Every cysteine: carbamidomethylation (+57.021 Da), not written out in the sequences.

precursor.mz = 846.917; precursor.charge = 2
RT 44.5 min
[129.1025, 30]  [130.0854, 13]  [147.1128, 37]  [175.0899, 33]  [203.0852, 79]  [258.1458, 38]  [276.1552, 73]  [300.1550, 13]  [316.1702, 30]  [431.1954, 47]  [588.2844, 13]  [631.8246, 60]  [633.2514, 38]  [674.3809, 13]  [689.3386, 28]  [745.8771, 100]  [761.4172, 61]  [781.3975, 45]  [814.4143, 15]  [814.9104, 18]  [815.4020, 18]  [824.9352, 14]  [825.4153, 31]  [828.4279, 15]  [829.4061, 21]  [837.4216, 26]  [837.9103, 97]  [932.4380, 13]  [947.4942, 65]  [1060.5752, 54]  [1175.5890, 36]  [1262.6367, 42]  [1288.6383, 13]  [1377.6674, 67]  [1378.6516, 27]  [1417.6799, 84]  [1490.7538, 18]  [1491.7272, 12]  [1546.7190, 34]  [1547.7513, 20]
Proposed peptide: MALDSDLWSRLEEK
Probability correct: 0.99
Calculated monoisotopic mass: 1691.8189 Da
Intensity explained: 82%
Cleavages seen: 12 of 13
Order not fixed by the main ion series: S5-D6
Annotation: y12++ (745.8771), prec-H2O++ (837.9103), b12+ (1417.6799), b2+ (203.0852), y2+ (276.1552), y11+ (1377.6674), y7+ (947.4942), y6+ (761.4172), y10++ (631.8246), y8+ (1060.5752), b4+ (431.1954), y13++ (781.3975), y10+ (1262.6367), b6+ (633.2514), y2-H2O+ (258.1458), y1+ (147.1128), b13+ (1546.7190), a2+ (175.0899), y1-H2O+ (129.1025), b3+ (316.1702), y11++ (689.3386), y12+ (1490.7538), b11+ (1288.6383), y5+ (674.3809), internal ALD (300.1550), y1-NH3+ (130.0854), b10++ (588.2844)

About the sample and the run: The sample: run type: standard. Fragmentation: HCD. Material: synthetic peptides.